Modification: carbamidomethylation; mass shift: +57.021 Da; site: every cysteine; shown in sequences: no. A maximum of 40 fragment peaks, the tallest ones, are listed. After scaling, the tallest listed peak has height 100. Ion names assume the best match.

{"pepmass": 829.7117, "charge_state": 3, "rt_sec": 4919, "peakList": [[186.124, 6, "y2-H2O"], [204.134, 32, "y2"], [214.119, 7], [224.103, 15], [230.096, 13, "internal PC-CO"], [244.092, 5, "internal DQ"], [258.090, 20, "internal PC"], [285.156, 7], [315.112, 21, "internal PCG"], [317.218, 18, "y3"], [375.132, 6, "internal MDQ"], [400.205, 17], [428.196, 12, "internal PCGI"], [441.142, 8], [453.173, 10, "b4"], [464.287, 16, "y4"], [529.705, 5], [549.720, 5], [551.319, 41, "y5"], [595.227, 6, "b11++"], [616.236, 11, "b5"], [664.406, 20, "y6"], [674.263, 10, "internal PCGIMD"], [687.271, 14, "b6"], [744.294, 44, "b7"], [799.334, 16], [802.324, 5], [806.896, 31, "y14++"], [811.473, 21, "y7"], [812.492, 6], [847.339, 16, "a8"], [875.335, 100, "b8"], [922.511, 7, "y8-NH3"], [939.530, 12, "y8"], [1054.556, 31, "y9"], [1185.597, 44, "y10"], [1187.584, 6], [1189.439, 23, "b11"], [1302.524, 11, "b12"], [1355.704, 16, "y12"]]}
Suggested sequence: AEHDYAGMPCGIMDQFISFLGK, 99%
Modifications: only the fixed ones
Molecular formula: C110H163N27O33S3
Calculated monoisotopic mass: 2486.1069 Da
Error: +2.6 ppm
Backbone bonds with an ion: 16 of 21
From protein: Galactokinase (PSYICH_LOCUS10399, A0A9P0GC15)
Protein's organism: Psylliodes chrysocephalus
Residues the ladder does not order: A1-D4, P9-C10, G21-K22

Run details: This sample is of Psylliodes chrysocephalus origin. The sample: material: whole body, adult females (pool of 4). The peptides result from digestion with trypsin. How were the spectra acquired? On Q Exactive, using HCD.